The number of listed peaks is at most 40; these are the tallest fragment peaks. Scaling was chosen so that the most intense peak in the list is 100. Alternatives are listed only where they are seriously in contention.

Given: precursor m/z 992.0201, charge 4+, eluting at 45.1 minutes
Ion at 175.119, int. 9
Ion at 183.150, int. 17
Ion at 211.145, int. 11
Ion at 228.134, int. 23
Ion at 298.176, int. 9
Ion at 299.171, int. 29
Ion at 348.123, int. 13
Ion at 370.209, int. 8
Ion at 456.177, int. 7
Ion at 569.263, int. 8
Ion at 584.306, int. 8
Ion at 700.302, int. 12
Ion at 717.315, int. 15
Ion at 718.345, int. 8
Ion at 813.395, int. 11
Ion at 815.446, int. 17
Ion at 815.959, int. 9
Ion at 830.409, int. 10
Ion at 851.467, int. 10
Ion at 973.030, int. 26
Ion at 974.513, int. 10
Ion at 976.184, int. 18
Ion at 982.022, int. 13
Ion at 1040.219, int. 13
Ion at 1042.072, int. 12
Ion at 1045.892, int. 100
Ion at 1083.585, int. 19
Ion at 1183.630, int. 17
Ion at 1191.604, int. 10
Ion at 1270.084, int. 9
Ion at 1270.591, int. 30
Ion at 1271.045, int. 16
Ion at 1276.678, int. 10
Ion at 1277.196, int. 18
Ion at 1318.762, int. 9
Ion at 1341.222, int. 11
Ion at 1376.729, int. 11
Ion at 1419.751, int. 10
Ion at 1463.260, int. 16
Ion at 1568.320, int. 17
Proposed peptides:
#1 LNAASEMLPLSSAQWGNIHPFAPVDQAEGYQILLKR: 90%
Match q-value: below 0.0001
Protein match: Glycine dehydrogenase (decarboxylating) (gcvP, F0RED0)
Location: 509-544
Species: Cellulophaga lytica
Neutral mass: 3964.051 Da
Fragment annotation:
y1 175.119
y11 1318.762
y14++ 815.446
y17++ 973.030
y21++ 1183.630
y22++ 1276.678
y22+++ 851.467
y25++ 1419.751
y26++ 1463.260
y28++ 1568.320
y28+++ 1045.892
y29+++ 1083.585
b2 228.134
b3 299.171
b4 370.209
b7 717.315
b8 830.409
b6-NH3 569.263
b7-NH3 700.302
b8-NH3 813.395
int LP-CO 183.150
int LP 211.145
int PLS 298.176
int SEM 348.123
int PLSSAQ 584.306

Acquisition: Species listed for the study: Cellulophaga lytica and Pseudosulfitobacter pseudonitzschiae. Experimental condition: material: cells from agar colonies; medium: RMAR agar (1.2% agar). The protease used was trypsin. Spectra were recorded on Orbitrap Exploris 480 using HCD fragmentation.